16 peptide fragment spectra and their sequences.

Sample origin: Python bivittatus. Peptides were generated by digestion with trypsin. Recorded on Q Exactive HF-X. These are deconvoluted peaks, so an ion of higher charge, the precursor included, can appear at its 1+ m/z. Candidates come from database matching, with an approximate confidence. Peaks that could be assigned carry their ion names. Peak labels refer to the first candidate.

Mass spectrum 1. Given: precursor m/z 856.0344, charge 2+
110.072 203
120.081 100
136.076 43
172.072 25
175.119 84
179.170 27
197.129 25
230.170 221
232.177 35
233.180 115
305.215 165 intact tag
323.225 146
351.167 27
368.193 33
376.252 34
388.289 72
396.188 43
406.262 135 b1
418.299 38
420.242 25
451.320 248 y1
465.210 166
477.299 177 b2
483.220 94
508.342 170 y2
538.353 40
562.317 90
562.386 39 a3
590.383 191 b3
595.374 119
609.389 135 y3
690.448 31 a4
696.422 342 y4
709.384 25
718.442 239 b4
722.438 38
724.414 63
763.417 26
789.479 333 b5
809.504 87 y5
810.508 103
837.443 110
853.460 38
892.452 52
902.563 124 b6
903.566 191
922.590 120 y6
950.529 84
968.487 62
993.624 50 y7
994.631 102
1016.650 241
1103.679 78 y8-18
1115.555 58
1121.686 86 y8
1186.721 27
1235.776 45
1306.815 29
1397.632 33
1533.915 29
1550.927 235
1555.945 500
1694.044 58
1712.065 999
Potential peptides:
1) (+304.21)-TALQALISTGK(+304.21) (confidence 99%)
Calculated mass: 1710.0537 Da
Error: +0.3 ppm
Bonds covered: 10 of 10
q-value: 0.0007
Order not shown by the fragments: none

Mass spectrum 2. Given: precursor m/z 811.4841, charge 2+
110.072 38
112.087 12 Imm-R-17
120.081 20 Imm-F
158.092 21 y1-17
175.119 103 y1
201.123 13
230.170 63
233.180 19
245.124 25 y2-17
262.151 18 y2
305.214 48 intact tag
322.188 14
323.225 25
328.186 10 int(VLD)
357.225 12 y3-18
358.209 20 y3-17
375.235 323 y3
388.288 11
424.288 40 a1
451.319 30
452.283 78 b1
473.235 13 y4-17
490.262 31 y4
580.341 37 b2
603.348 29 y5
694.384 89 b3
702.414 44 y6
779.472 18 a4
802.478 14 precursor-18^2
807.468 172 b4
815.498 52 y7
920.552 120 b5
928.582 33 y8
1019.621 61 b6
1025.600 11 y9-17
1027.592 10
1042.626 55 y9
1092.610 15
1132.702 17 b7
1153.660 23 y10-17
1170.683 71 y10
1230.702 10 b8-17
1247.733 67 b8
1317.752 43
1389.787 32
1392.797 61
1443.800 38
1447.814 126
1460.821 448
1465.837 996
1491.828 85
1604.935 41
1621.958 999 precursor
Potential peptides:
1) (+304.21)-FQNLIVLDLSR (confidence 99%)
Calculated mass: 1620.9524 Da
Error: +0.8 ppm
Bonds covered: 10 of 10
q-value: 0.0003
Order not shown by the fragments: none

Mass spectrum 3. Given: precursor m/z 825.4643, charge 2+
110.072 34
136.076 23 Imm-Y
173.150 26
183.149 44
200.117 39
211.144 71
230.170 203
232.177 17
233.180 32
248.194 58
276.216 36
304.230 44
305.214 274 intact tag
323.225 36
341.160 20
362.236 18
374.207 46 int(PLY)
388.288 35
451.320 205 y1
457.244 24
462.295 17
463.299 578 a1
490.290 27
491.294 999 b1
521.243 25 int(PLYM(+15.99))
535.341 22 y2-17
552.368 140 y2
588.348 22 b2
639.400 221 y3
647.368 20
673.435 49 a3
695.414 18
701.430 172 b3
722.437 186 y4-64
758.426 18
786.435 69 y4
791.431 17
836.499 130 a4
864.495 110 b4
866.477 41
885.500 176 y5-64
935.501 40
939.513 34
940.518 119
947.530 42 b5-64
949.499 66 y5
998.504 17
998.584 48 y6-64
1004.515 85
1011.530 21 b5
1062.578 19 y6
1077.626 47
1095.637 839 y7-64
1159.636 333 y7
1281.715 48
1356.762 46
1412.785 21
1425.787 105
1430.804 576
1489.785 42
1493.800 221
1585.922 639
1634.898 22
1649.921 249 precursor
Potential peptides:
1) (+304.21)-WPLYM(+15.99)STK(+304.21) (confidence 99%)
Calculated mass: 1648.9144 Da
Error: -0.2 ppm
Bonds covered: 7 of 7
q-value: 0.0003
Order not shown by the fragments: none

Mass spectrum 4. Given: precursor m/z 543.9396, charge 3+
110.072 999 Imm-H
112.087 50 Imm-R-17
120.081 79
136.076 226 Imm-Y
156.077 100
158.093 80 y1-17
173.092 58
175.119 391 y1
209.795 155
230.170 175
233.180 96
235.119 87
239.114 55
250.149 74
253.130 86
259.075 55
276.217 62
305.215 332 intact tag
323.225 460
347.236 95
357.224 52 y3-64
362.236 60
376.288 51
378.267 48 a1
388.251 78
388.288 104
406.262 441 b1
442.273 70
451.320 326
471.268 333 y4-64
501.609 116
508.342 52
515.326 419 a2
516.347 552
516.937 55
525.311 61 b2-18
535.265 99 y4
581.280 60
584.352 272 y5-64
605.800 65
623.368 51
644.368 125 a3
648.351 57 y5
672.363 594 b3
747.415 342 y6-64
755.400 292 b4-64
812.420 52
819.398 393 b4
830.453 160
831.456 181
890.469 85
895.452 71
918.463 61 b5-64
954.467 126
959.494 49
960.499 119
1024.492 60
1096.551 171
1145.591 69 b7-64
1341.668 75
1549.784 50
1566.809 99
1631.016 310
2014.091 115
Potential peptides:
1) (+304.21)-THEM(+15.99)YLNVM(+15.99)R (confidence 99%)
Calculated mass: 1628.7975 Da
Error: -0.3 ppm
Bonds covered: 6 of 9
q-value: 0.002
Order not shown by the fragments: H2-E3, N7-M9

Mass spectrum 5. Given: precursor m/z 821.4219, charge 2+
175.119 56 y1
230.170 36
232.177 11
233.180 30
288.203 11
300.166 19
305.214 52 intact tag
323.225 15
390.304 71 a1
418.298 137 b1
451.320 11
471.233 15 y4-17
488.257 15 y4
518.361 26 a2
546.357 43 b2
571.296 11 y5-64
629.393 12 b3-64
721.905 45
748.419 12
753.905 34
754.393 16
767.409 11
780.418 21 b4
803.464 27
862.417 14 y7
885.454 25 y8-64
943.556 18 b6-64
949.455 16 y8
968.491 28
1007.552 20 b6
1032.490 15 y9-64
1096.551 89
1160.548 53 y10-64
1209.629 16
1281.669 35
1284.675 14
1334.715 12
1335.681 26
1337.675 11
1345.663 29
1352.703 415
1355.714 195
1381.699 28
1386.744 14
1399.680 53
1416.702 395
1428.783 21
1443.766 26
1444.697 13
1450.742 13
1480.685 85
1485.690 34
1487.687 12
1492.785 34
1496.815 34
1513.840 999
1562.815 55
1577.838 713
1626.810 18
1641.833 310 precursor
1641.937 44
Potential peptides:
1) (+304.21)-IQM(+15.99)SNLM(+15.99)NQAR (confidence 90%)
Calculated mass: 1640.8299 Da
Error: -0.4 ppm
Bonds covered: 7 of 10
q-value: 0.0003
Order not shown by the fragments: N5-L6, N8-A10

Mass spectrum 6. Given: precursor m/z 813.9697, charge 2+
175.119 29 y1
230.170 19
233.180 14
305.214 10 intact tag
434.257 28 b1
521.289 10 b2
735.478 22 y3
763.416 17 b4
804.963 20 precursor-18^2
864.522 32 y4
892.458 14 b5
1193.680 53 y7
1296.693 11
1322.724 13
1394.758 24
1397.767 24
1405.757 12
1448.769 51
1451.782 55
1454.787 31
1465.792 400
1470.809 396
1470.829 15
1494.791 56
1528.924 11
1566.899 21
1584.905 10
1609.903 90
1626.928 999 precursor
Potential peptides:
1) (+304.21)-ESLEEQK(+304.21)R (confidence 90%)
Calculated mass: 1625.9234 Da
Error: +0.9 ppm
Bonds covered: 5 of 7
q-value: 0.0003
Order not shown by the fragments: L3-E4, Q6-K7

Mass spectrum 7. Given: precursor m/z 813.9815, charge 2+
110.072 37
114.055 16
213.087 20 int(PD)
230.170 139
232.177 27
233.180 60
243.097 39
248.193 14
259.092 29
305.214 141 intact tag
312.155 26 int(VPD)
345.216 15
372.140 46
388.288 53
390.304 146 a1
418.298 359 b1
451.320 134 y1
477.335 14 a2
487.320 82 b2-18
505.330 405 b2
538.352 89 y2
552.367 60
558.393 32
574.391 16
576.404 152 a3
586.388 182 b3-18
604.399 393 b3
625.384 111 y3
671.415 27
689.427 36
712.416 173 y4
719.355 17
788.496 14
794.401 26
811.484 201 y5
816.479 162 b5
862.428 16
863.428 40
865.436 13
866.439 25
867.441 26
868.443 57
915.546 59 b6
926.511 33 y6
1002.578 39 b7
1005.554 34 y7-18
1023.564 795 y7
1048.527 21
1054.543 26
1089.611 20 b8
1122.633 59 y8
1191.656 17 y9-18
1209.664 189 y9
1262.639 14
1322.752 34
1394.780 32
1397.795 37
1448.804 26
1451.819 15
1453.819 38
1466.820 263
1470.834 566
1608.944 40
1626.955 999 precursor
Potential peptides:
1) (+304.21)-ISVPDVSSSK(+304.21) (confidence 99%)
Calculated mass: 1625.9485 Da
Error: -0.1 ppm
Bonds covered: 9 of 9
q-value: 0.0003
Order not shown by the fragments: none

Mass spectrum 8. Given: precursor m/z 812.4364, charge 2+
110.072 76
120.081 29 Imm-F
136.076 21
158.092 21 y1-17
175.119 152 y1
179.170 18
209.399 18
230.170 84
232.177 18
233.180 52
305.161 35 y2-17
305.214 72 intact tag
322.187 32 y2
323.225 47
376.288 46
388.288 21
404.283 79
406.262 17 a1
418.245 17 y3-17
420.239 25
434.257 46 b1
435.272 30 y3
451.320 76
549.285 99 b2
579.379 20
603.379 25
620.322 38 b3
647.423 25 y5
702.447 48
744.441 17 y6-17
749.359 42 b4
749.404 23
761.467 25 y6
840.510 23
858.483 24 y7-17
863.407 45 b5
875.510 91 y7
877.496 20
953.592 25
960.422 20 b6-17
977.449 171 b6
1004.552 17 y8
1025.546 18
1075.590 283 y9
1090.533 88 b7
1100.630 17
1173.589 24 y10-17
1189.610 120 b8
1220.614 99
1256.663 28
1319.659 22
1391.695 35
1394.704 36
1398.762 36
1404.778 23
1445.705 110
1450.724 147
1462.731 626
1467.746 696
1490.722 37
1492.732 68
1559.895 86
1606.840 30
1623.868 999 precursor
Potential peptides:
1) (+304.21)-EDAENNLVLFR (confidence 99%)
Calculated mass: 1622.8589 Da
Error: -0.4 ppm
Bonds covered: 10 of 10
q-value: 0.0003
Order not shown by the fragments: none

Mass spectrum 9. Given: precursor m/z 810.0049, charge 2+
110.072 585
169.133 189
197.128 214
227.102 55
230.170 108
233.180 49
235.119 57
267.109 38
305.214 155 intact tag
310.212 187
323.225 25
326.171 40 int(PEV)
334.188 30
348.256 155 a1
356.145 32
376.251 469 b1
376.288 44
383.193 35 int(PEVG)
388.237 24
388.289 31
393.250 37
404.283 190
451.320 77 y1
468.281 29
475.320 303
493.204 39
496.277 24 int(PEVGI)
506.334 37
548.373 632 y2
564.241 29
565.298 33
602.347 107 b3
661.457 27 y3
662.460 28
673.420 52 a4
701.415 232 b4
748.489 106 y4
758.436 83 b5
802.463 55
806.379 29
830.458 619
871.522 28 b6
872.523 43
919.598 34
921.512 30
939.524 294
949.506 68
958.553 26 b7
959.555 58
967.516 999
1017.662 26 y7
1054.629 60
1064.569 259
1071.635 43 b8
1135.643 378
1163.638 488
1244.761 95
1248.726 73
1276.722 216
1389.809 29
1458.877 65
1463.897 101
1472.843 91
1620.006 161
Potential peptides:
1) (+304.21)-APEVGISLPK(+304.21) (confidence 99%)
Calculated mass: 1617.9951 Da
Error: +0.1 ppm
Bonds covered: 8 of 9
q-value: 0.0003
Order not shown by the fragments: P2-E3

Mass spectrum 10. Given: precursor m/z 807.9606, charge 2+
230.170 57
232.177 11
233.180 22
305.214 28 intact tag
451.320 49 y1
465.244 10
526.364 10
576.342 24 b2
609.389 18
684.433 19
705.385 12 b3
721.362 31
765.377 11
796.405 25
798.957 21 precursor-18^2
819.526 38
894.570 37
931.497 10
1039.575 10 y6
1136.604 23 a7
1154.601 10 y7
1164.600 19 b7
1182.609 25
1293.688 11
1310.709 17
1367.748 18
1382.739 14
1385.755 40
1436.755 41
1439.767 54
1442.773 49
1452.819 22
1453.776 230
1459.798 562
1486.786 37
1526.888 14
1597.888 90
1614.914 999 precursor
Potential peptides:
1) (+304.21)-RDEISC(+57.02)VK(+304.21) (confidence 90%)
Calculated mass: 1613.9056 Da
Error: +0.6 ppm
Bonds covered: 4 of 7
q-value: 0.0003
Order not shown by the fragments: I4-V7

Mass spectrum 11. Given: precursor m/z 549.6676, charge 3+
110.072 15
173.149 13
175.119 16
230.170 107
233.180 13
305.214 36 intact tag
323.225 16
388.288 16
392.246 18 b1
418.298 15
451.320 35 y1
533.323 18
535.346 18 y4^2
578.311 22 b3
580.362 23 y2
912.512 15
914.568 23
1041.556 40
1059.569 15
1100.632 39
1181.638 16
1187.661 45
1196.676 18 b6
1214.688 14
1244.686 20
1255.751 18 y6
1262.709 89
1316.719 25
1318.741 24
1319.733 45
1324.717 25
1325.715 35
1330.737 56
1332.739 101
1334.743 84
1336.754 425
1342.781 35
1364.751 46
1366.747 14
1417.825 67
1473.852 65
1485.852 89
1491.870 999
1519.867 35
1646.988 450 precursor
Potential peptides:
1) (+304.21)-SGEGK(+304.21)EK(+304.21) (confidence 90%)
Calculated mass: 1645.9821 Da
Error: -0.7 ppm
Bonds covered: 4 of 6
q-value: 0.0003
Order not shown by the fragments: G2-E3, G4-K5

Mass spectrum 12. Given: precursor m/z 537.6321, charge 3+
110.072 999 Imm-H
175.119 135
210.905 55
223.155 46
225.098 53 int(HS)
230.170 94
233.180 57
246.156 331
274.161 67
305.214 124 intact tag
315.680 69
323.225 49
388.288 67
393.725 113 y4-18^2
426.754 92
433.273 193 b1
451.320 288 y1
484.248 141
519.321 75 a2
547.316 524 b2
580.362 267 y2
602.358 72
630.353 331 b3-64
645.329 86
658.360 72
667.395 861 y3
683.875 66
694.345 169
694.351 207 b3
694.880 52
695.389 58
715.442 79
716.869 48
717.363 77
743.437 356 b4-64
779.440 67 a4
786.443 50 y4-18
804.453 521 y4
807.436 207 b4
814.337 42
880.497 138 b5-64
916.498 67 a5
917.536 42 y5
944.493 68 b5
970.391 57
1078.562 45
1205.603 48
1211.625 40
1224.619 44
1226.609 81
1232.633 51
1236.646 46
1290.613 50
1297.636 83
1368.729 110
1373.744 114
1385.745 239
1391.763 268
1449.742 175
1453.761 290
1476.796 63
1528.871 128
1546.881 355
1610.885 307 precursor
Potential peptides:
1) (+304.21)-QNM(+15.99)LHSEK(+304.21) (confidence 99%)
Calculated mass: 1609.8743 Da
Error: +0.1 ppm
Bonds covered: 7 of 7
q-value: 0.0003
Order not shown by the fragments: none

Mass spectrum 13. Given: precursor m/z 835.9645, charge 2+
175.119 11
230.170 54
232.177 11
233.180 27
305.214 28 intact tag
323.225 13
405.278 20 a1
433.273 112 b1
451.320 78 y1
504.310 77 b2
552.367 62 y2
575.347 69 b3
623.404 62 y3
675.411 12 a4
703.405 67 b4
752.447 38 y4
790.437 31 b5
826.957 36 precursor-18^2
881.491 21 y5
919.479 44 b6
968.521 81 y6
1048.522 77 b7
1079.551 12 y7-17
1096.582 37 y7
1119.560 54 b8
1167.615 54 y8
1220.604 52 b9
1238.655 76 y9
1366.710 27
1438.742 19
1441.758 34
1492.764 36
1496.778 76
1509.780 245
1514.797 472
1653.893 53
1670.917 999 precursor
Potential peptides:
1) (+304.21)-QAAQSEEATK(+304.21) (confidence 99%)
Calculated mass: 1669.9132 Da
Error: +0.7 ppm
Bonds covered: 9 of 9
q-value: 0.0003
Order not shown by the fragments: none

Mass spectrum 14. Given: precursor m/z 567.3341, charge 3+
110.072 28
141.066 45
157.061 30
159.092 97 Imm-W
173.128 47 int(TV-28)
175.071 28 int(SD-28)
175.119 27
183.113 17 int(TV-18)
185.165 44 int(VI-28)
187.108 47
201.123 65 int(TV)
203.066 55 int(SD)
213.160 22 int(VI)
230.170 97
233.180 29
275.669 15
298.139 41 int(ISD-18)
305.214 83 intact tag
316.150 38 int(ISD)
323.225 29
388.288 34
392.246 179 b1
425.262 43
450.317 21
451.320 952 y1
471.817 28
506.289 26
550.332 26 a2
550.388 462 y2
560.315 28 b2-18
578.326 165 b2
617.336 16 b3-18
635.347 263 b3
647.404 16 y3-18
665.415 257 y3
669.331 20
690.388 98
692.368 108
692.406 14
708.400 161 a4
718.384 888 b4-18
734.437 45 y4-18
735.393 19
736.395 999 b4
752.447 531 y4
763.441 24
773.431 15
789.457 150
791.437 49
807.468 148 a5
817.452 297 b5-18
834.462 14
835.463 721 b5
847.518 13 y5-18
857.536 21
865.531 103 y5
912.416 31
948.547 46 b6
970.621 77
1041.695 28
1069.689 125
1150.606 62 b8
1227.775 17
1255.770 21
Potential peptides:
1) (+304.21)-SWGTVISDVK(+304.21) (confidence 99%)
Calculated mass: 1698.9802 Da
Error: +0.2 ppm
Bonds covered: 9 of 9
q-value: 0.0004
Order not shown by the fragments: none

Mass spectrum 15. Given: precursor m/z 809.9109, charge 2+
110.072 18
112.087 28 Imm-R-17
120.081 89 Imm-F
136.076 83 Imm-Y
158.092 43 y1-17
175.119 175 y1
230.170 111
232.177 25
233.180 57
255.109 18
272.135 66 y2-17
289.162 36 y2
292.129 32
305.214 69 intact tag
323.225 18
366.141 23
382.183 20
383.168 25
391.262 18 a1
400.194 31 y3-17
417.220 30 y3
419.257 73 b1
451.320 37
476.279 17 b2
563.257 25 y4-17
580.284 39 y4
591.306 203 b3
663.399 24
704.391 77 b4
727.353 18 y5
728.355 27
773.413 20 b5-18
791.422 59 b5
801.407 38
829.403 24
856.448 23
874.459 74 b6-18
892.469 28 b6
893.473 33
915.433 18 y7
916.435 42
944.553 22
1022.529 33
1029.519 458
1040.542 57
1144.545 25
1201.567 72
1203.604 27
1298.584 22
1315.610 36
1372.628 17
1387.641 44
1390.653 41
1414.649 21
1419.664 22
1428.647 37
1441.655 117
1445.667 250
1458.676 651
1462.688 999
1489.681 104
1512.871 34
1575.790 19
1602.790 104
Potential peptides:
1) (+304.21)-NGDLSTFYQNR (confidence 99%)
Calculated mass: 1617.8072 Da
Error: +0.0 ppm
Bonds covered: 10 of 10
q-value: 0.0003
Order not shown by the fragments: none

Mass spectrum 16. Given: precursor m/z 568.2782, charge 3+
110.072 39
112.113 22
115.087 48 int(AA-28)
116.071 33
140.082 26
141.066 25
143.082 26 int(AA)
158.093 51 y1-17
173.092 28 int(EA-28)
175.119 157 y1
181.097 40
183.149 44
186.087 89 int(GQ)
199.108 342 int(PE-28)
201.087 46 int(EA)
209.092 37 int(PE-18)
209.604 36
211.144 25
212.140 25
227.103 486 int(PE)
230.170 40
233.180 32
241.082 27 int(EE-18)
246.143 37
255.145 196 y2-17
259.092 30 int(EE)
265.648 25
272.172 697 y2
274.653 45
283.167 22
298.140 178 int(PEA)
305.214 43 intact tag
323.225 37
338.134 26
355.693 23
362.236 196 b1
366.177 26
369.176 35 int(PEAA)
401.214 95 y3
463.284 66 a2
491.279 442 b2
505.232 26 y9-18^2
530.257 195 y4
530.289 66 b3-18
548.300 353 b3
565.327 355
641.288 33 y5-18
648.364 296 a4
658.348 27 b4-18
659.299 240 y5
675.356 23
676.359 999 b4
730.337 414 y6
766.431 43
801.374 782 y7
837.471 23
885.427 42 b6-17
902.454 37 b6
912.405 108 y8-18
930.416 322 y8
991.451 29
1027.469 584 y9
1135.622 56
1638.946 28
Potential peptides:
1) (+304.21)-GEGQPEAAEEEPR (confidence 99%)
Calculated mass: 1701.8130 Da
Error: -0.2 ppm
Bonds covered: 12 of 12
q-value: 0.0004
Order not shown by the fragments: none